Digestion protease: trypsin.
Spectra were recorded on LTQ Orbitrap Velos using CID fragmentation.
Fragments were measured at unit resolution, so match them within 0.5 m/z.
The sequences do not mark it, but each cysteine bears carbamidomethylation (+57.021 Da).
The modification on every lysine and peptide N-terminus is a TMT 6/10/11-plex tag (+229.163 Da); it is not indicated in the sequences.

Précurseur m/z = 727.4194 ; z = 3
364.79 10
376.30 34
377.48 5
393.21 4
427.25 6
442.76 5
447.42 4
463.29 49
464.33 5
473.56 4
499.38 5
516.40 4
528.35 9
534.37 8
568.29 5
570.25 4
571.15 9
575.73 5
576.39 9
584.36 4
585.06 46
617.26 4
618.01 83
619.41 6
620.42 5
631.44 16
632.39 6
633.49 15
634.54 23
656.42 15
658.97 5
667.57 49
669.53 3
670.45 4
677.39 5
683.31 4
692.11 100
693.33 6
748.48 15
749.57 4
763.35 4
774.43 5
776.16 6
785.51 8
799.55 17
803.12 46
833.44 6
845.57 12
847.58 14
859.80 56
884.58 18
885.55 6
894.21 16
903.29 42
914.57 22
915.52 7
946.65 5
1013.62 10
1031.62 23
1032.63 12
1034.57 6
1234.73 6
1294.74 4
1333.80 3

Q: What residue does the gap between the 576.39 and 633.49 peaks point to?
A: The gap comes to 57.10. The residue that fits is glycine (G), residue mass 57.02.

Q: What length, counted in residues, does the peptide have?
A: 18 residues in total.

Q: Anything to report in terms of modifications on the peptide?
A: No, none to report.

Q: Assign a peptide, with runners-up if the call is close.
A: QAVQGPPGGNVVVDGLSK
P(correct): 99%

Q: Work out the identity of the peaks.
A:
376.30,y1
377.48,y1 iso1
463.29,y2
464.33,y2 iso1
528.35,b3
568.29,b10²⁺
576.39,y3
618.01,b11²⁺
633.49,y4
656.42,b4
667.57,b12²⁺
748.48,y5
749.57,y5 iso1
774.43,b14²⁺
803.12,b15²⁺
847.58,y6
859.80,b16²⁺
894.21,b17-H2O²⁺
903.29,b17²⁺
946.65,y7
1234.73,b11
1333.80,b12

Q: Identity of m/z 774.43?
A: Ion b14²⁺ is the peak at m/z 774.43: the first 14 residues (QAVQGPPGGNVVVD), charge 2+.